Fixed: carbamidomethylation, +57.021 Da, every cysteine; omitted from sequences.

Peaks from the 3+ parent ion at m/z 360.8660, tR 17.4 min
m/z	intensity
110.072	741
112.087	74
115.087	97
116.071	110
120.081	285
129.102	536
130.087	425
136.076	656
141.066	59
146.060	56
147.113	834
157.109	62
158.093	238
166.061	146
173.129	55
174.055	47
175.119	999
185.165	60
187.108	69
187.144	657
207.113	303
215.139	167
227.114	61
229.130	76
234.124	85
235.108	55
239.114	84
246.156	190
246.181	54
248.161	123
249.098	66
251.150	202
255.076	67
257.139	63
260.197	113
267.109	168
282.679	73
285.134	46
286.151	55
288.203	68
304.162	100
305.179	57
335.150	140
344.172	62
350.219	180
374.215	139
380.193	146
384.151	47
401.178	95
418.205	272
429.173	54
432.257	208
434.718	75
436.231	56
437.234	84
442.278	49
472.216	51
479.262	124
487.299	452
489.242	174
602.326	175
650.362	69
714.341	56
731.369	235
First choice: VIHELANER
Confidence: 0.99
PTMs: none | Chemical formula: C46H77N15O15 | Calculated mass: 1079.5724 Da | Precursor mass error: +3.5 ppm | Bonds covered: 7 of 8 | Source protein: DNA topoisomerase 2-beta (Top2b, Q64511) | Position in protein: 297-305 | Order taken from the database: V1-I2
Peak annotations:
110.072 → Imm-H
112.087 → Imm-R-NH3
157.109 → y1-H2O
158.093 → y1-NH3
175.119 → y1
185.165 → a2
286.151 → y2-H2O
304.162 → y2
350.219 → b3
380.193 → IHE internal
401.178 → y3-NH3
418.205 → y3
434.718 → y7^2+
472.216 → y4-NH3
479.262 → b4
489.242 → y4
602.326 → y5
714.341 → y6-NH3
731.369 → y6

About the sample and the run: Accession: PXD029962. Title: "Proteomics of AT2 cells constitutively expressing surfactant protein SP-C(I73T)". The biological source of the sample is Mus musculus. The sample: strain: C57BL/6J; material: isolated lung alveolar type 2 cells; genotype: wild type (WT/CreERT). Enzyme: trypsin. The instrument in this experiment was Q Exactive HF; ions were fragmented by HCD.